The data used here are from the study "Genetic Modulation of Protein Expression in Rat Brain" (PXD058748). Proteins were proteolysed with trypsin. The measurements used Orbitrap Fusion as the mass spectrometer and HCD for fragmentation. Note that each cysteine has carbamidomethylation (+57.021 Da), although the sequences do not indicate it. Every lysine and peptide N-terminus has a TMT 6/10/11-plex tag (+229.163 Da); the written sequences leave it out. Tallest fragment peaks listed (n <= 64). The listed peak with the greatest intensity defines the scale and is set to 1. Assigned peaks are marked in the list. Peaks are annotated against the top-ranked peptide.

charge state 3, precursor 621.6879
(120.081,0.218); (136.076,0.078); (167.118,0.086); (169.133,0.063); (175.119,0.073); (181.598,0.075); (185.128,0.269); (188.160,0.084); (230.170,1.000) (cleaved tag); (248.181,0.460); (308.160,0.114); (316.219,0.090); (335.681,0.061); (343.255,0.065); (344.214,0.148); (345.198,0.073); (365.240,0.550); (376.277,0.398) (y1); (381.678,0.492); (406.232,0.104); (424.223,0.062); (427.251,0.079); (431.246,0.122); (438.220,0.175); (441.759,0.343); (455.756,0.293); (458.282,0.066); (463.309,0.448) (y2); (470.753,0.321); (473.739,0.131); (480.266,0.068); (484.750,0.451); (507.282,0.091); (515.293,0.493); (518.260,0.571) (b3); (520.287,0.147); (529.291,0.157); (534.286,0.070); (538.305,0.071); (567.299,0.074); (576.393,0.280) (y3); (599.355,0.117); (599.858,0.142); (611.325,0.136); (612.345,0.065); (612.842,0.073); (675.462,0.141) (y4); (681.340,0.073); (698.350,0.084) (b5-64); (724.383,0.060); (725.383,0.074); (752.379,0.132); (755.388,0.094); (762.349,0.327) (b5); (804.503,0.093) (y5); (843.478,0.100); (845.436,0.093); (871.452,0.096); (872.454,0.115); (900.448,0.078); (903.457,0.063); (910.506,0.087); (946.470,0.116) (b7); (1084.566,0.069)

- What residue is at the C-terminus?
  Lysine [K].

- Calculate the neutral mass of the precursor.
  1862.042 Da, obtained as 3 × (m/z − 1.00728).

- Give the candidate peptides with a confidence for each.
  AGCPM[+15.9949]LALEVLSK - very strong, 99%

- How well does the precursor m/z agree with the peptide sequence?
  Theoretical m/z 621.6877; mass error +0.4 ppm.